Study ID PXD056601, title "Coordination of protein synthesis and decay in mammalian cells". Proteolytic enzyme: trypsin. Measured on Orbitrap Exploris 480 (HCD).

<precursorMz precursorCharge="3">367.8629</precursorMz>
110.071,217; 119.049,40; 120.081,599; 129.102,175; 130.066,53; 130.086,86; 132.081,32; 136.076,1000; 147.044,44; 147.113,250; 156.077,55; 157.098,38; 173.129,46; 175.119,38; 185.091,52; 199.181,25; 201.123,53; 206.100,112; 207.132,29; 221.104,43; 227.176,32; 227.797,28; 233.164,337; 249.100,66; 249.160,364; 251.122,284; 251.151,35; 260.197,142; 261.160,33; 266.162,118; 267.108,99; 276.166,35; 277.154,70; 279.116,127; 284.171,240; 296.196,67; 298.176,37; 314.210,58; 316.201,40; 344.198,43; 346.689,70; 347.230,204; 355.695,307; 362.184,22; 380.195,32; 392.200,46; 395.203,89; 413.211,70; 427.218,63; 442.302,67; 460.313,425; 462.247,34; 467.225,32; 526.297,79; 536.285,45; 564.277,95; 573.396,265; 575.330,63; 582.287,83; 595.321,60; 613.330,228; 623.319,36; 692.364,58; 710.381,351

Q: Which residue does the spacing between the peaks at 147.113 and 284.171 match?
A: With a residue mass of 137.059, histidine (H) matches the gap of 137.058.

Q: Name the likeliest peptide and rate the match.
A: MFLPSLEHK
Confidence in the match: near certain, 99%

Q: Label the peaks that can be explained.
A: {"immonium H": 110.071, "immonium F": 120.081, "y1-18": 129.102, "y1-17": 130.086, "y1": 147.113, "a2": 251.122, "y2-18": 266.162, "b2": 279.116, "y2": 284.171, "int(LPS)": 298.176, "y6-18^2": 346.689, "y6^2": 355.695, "p-17^3": 362.184, "int(LEH)": 380.195, "b3": 392.200, "y3-18": 395.203, "y3": 413.211, "int(PSLE)": 427.218, "int(SLEH)": 467.225, "y4": 526.297, "int(PSLEH)": 564.277, "y5-18": 595.321, "y5": 613.330, "y6": 710.381}

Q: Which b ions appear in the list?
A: b2 and b3.